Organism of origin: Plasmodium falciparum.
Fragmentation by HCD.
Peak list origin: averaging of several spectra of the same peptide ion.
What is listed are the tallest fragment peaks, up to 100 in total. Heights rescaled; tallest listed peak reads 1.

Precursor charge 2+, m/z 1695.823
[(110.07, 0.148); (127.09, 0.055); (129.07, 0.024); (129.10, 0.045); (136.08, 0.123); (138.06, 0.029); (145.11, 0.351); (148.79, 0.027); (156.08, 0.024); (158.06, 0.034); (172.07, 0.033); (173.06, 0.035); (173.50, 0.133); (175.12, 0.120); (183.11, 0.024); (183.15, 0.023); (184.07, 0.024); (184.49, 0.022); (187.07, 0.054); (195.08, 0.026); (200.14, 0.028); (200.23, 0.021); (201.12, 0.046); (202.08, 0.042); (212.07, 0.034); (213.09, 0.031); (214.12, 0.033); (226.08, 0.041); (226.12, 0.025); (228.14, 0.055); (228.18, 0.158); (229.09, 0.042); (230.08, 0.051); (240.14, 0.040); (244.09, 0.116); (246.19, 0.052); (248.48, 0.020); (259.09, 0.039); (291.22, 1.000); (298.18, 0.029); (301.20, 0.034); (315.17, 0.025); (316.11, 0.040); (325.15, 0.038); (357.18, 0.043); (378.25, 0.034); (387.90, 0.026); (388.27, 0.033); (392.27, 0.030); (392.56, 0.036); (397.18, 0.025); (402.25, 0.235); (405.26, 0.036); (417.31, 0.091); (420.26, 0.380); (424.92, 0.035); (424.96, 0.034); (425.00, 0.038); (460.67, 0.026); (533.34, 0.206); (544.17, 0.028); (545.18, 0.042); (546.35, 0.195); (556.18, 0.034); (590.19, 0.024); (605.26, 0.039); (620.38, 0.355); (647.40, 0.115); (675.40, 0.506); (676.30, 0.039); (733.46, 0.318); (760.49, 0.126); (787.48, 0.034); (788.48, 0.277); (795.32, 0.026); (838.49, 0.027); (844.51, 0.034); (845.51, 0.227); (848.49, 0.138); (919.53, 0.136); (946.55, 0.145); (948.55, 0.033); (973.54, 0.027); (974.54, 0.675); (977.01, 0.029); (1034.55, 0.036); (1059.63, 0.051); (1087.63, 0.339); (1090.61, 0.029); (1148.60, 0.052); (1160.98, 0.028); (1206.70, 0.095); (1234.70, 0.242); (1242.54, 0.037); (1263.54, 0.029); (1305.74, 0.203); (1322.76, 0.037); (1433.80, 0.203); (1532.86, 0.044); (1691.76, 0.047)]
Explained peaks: y1 (291.22), b6 (974.54), b3 (675.40), y2 (420.26), y4 (620.38), intact tag (145.11), b7 (1087.63), y5 (733.46), b4 (788.48), b8 (1234.70), y2-H2O (402.25), b5 (845.51), y3 (533.34), b10 (1433.80), b9 (1305.74), b2 (546.35), a6 (946.55), y6 (848.49), y7 (919.53), a4 (760.49), int. EGG (244.09), a3 (647.40), a8 (1206.70), b1 (417.31), int. QV (228.14), int. GE (187.07), y10 (1148.60), a7 (1059.63), int. GGD (230.08), int. LS (201.12), b11 (1532.86), int. EGG-H2O (226.08), int. GEE (316.11), int. EE (259.09), y8 (1034.55), int. GD (173.06), int. QV-CO (200.14), int. LS-H2O (183.11)
Possible peptides:
1. (itraq4)-K(itraq4)EELGELFAQVPS(ph)MGEEGGDADLSIEK(itraq4) (99%)
PTMs: an iTRAQ 4-plex tag on the N-terminus, an iTRAQ 4-plex tag on K1, phosphorylation on S13 and an iTRAQ 4-plex tag on K27
Chemical formula: C135[13C]9H233N33[15N]3O53PS
Matched intensity: 74%
Stretches of unproven order: P12-E17